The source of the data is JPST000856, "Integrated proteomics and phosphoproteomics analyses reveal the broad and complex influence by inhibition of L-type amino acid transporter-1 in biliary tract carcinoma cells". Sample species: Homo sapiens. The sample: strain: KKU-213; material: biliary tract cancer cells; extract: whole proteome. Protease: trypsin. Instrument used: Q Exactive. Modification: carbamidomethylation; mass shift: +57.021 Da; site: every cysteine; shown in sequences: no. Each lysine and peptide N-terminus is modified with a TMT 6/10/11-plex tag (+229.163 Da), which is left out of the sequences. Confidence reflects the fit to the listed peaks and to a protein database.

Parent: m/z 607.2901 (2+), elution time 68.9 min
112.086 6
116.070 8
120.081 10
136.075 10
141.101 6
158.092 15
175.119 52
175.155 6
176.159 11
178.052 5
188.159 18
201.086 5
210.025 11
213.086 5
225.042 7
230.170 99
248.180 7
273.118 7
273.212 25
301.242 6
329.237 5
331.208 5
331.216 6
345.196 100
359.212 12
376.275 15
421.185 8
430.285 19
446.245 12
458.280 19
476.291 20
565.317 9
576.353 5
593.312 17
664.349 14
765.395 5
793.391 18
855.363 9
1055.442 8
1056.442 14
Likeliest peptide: ESFAEMN[+0.9840]R - almost certain, 99%
PTMs: deamidation on N7 | Monoisotopic mass: 1212.5648 Da | Backbone bonds with an ion: 6 of 7 | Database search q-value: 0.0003 | Protein match: Cytochrome c oxidase subunit 4 isoform 1, mitochondrial (COX4I1, P13073) | Residues: 88-95 | Precursor neutral mass: 1212.566 Da | Order not shown by the fragments: M6-N7
Peak assignments:
- y1, 175.12
- y3, 421.19
- y7, 855.36
- b1, 359.21
- b2, 446.25
- b3, 593.31
- b4, 664.35
- b5, 793.39
- y1-NH3, 158.09
- y2-NH3, 273.12
- a1, 331.22
- a3, 565.32
- a5, 765.40
- immonium R-NH3, 112.09
- immonium F, 120.08
- tag ion, 230.17